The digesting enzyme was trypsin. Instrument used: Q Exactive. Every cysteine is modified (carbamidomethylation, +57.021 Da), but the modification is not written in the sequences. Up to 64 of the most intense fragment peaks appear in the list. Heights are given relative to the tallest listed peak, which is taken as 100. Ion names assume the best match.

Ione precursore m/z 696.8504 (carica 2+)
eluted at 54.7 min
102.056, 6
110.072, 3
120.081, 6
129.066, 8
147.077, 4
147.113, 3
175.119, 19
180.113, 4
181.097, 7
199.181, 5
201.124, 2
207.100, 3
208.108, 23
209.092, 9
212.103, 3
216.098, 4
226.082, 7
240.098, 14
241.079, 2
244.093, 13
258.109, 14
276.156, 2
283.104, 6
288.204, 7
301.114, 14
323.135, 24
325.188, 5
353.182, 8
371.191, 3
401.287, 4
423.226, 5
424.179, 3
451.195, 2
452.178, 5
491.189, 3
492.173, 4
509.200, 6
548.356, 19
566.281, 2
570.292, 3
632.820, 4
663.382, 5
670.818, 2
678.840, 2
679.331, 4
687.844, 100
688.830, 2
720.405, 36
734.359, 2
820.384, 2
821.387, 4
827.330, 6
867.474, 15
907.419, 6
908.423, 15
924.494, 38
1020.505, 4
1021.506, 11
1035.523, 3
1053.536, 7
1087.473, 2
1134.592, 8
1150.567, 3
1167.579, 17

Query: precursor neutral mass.
1391.686 Da [(m/z − 1.00728) × 2].

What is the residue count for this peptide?
Its length is 12 residues.

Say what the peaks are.
102.056 Imm-E, 120.081 Imm-F, 175.119 y1, 208.108 b2-H2O, 209.092 b2-NH3, 212.103 internal PN, 216.098 internal NE-CO, 226.082 internal NE-H2O, 244.093 internal NE, 283.104 internal NEG-H2O, 288.204 y2, 301.114 internal NEG, 323.135 b3-NH3, 401.287 y3, 451.195 b4-H2O, 452.178 b4-NH3, 509.200 b5-NH3, 548.356 y4, 632.820 y11 2+, 663.382 y5, 687.844 prec-H2O 2+, 720.405 y6, 827.330 b8-H2O, 867.474 y7, 924.494 y8, 1035.523 y9-H2O, 1053.536 y9, 1167.579 y10

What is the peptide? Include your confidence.
- QPNEGFGDFLIR (secure)
Probably co-isolated: EQILSSYFFEK, charge 2, m/z 695.85; its peaks: 147.113 y1, 258.109 b2, 276.156 y2, 371.191 b3, 423.226 y3, 570.292 y4, 820.384 y6, 907.419 y7, 1020.505 y8